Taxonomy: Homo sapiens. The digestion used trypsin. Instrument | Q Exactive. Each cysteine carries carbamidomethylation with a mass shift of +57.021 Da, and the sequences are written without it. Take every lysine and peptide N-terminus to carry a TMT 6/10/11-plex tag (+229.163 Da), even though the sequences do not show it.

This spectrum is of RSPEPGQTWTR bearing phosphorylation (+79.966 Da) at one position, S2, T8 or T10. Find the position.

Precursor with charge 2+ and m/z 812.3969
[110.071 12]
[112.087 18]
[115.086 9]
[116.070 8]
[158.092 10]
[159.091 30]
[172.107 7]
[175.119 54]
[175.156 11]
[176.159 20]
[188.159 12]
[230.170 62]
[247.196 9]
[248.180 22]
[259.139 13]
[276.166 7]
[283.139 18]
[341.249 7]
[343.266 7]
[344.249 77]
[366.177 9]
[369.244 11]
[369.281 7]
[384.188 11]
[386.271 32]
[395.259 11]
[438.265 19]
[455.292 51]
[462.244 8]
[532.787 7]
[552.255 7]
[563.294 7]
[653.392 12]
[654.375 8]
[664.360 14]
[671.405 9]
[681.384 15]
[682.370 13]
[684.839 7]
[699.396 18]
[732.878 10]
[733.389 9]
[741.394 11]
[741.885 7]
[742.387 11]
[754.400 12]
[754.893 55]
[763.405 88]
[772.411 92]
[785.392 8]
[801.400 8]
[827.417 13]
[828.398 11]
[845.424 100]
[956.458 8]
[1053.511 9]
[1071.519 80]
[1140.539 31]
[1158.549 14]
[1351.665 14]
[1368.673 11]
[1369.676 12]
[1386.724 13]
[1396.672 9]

The site of modification is S2; the peptide is RS[Phospho]PEPGQTWTR. The ion evidence from y4 at 563.294, y7 at 845.424 and y9 at 1071.519 matches a modified S2 and not a modification on T8. Ion evidence (y3 at 462.244, y7 at 845.424 and y9 at 1071.519) fits S2, not T10.

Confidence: 0.99
Annotation:
845.424	y7
763.405	parent-H3PO4++
1071.519	y9
230.170	cleaved tag
175.119	y1
455.292	b2-H3PO4
386.271	b1
1140.539	y10-H3PO4
159.091	Imm-W
283.139	PGQ internal
112.087	Imm-R-NH3
681.384	b4-H3PO4
827.417	y7-H2O
259.139	y2-NH3
384.188	PGQT internal
828.398	y7-NH3
158.092	y1-NH3
1053.511	y9-H2O
366.177	y6-NH3++
956.458	y8-H2O
462.244	y3
276.166	y2
563.294	y4
532.787	b8-H3PO4++